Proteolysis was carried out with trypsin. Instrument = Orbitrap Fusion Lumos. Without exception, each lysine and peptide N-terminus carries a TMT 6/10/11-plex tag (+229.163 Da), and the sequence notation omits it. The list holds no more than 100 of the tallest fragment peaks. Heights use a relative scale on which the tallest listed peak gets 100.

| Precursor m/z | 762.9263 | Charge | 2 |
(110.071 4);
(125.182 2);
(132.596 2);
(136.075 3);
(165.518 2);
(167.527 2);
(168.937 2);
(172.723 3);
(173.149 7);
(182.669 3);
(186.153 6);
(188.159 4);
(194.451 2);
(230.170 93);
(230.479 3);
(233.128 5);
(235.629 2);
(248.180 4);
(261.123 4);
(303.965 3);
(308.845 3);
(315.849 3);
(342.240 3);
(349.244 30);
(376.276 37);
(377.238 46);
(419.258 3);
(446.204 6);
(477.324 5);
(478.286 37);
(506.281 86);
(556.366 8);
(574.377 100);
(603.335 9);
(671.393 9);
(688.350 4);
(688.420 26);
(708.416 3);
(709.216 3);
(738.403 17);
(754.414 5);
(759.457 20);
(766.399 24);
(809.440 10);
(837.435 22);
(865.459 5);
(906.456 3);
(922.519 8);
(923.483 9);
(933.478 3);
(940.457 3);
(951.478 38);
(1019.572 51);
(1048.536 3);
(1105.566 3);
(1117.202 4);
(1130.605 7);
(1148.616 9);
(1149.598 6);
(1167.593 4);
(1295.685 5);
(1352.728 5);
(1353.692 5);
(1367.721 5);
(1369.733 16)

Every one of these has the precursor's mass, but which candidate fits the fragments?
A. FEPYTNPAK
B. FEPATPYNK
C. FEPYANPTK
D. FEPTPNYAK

C, FEPYANPTK. Compare the matched b and y ions: 10 for A, 8 for B, 15 for C and 8 for D.

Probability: 0.99
Ions assigned:
* 136.075 = imm. Y
* 230.170 = intact tag
* 233.128 = internal-PY-28
* 261.123 = internal-PY
* 349.244 = a(1)
* 376.276 = y(1)
* 377.238 = b(1)
* 446.204 = internal-PYAN
* 477.324 = y(2)
* 478.286 = a(2)
* 506.281 = b(2)
* 556.366 = y(3)-18
* 574.377 = y(3)
* 603.335 = b(3)
* 671.393 = y(4)-17
* 688.420 = y(4)
* 738.403 = a(4)
* 754.414 = precursor-17(2+)
* 759.457 = y(5)
* 766.399 = b(4)
* 809.440 = a(5)
* 837.435 = b(5)
* 922.519 = y(6)
* 923.483 = a(6)
* 951.478 = b(6)
* 1019.572 = y(7)
* 1048.536 = b(7)
* 1130.605 = y(8)-18
* 1148.616 = y(8)